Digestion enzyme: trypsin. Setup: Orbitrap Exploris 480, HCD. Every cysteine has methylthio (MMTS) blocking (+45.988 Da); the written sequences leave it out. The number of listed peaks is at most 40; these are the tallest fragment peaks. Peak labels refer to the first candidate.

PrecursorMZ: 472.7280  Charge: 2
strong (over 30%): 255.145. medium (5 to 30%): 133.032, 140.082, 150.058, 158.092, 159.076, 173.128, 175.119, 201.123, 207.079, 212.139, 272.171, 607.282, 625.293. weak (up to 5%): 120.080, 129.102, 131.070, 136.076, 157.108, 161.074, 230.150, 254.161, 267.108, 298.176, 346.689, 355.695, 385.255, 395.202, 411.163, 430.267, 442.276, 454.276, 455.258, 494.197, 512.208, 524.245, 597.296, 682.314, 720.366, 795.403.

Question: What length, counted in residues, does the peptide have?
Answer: 9 residues in total.

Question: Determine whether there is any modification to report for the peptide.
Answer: No.

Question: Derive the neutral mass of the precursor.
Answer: 943.441 Da, obtained as 2 × (m/z − 1.00728).

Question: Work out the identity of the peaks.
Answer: 150.058 = y1 +M, 207.079 = y2 +G, 395.202 = b4, 524.245 = b5 +E, 625.293 = b6 +T, 795.403 = b8 +LG, 607.282 = b6-H2O, 720.366 = b7-H2O, 230.150 = a3, 597.296 = a6, 411.163 = internal GSHE

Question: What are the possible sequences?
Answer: IGSHETLGM
Est. probability: 0.99